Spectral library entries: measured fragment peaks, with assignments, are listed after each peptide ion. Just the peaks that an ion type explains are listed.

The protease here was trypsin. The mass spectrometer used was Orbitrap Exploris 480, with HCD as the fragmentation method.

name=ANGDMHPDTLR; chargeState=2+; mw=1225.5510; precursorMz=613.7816
|m/e|Abund (%)|label|
|---|---|---|
|110.072|36|imm. H|
|175.120|8|y1|
|186.089|8|b2|
|369.699|16|y6++|
|389.250|11|y3|
|435.218|10|y7++|
|521.252|12|y9++|
|569.265|11|y10-H2O++|
|578.266|9|y10++|
|601.334|100|y5|
|605.280|20|parent-NH3++|
|626.236|20|b6|
|738.394|20|y6|
|869.442|17|y7|
END
How sure: 90%

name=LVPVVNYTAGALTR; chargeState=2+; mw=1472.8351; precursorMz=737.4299
|m/e|Abund (%)|label|
|---|---|---|
|136.077|22|imm. Y|
|175.120|18|y1|
|185.166|27|a2|
|213.161|14|b2|
|296.199|24|int VPV|
|310.214|7|b3|
|410.242|8|int PVVN|
|517.310|30|y5|
|573.302|7|int PVVNY|
|588.352|16|y6|
|622.839|8|y12-NH3++|
|631.350|100|y12++|
|689.398|49|y7|
|852.464|30|y8|
|966.508|79|y9|
|1065.572|77|y10|
|1164.641|11|y11|
|1261.693|46|y12|
END
How sure: 99%